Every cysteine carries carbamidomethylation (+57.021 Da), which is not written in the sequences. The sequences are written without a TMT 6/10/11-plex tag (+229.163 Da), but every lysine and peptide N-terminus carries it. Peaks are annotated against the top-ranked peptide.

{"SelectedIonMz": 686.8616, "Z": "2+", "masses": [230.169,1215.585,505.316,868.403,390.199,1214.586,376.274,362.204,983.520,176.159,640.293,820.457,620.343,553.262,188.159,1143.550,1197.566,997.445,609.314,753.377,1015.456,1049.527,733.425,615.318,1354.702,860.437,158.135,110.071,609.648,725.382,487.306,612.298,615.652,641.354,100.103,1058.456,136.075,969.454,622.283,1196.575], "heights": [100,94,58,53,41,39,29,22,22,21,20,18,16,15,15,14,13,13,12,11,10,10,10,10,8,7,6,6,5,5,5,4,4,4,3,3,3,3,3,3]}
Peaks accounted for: 376.27 (y1 +K); 505.32 (y2 +E); 620.34 (y3 +D); 733.43 (y4 +L); 820.46 (y5 +S); 983.52 (y6 +Y); 390.20 (b1 +C); 553.26 (b2 +Y); 640.29 (b3 +S); 753.38 (b4 +L); 868.40 (b5 +D); 997.45 (b6 +E); 487.31 (y2-H2O); 622.28 (b3-H2O); 362.20 (a1); 612.30 (a3); 725.38 (a4); 969.45 (a6); 136.08 (immonium Y); 230.17 (whole tag)
First choice: CYSLDEK
Posterior probability: 0.99
Mods: only the fixed ones; Formula: C54[13C]8H99N11[15N]2O19S; Calculated mass: 1371.7110 Da; Precursor error: -1.7 ppm; Source protein: Fibronectin type-III domain-containing protein (NEMVEDRAFT_v1g242265, A7S1W3); Position in protein: 6318-6324; Organism: Nematostella vectensis

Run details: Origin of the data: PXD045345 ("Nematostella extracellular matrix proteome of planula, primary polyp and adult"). Taxon: Nematostella vectensis. The sample was digested using trypsin. Spectra were acquired on Q Exactive.